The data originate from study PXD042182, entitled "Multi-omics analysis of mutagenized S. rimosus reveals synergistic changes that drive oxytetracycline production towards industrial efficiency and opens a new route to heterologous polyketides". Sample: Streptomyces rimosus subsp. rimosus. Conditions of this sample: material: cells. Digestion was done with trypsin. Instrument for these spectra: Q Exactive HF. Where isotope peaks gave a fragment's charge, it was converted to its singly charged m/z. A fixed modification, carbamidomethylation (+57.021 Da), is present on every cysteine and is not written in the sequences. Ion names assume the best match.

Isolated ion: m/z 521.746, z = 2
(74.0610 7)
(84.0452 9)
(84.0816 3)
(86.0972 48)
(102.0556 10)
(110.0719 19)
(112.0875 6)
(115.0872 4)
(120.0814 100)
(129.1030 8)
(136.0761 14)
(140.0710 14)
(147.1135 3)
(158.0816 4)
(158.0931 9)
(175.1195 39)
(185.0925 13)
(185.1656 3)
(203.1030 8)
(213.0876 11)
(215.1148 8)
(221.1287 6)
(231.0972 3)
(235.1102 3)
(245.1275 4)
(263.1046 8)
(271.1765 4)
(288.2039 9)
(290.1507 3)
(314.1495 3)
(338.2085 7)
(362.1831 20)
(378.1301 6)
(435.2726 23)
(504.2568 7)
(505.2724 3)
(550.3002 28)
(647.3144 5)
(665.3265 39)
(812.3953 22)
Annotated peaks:
74.0610	imm. T
84.0452	imm. E-18
86.0972	imm. L/I
102.0556	a1
112.0875	imm. R-17
120.0814	imm. F
158.0931	y1-17
175.1195	y1
203.1030	a2
213.0876	b2-18
231.0972	b2
235.1102	internal FD-28
263.1046	internal FD
271.1765	y2-17
288.2039	y2
378.1301	internal FDD
435.2726	y3
550.3002	y4
647.3144	y5-18
665.3265	y5
812.3953	y6
Rank 1: ETFDDFLR
Confidence: secure, 99%
Modified residues: none; Formula: C47H67N11O16; Calculated monoisotopic mass: 1041.4767 Da; Organism: Streptomyces rimosus; Residues the ladder does not order: E1-T2